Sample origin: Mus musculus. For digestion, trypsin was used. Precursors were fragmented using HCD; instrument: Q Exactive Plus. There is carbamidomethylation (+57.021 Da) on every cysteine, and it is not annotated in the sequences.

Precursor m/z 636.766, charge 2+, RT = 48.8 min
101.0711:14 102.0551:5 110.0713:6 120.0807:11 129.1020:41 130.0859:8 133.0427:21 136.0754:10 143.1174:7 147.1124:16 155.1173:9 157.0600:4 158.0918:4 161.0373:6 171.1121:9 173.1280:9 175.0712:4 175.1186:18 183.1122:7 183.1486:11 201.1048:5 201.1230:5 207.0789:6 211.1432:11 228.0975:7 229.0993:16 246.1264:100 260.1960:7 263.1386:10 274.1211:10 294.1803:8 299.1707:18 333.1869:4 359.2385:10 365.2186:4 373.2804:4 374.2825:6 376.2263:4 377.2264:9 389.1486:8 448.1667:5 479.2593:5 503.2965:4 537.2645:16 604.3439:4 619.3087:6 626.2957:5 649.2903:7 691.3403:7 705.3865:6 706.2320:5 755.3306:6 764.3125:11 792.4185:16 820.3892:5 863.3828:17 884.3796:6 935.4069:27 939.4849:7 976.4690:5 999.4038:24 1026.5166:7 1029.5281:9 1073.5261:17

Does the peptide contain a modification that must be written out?
Yes - oxidation on M6.

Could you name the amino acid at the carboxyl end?
Lysine, K.

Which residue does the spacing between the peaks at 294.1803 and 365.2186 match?
Observed difference: 71.0383. Matching residue: alanine (A). Residue mass: 71.0371.

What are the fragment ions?
147.1124 = y1; 294.1803 = y2; 365.2186 = y3; 479.2593 = y4; 626.2957 = y5; 755.3306 = y6; 884.3796 = y7; 999.4038 = y8; 274.1211 = b2; 389.1486 = b3; 129.1020 = y1-H2O; 130.0859 = y1-NH3; 691.3403 = y6-CH4SO; 935.4069 = y8-CH4SO; 133.0427 = a1; 246.1264 = a2; 102.0551 = immonium E; 120.0807 = immonium F

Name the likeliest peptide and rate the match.
CLDEEM(+15.99)NAFK
Certainty: 99%
Close rivals: none found

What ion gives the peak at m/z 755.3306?
At m/z 755.3306 the ion is y6, which denotes the last 6 residues (EMNAFK), charge 1+.

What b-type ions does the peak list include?
b2 and b3.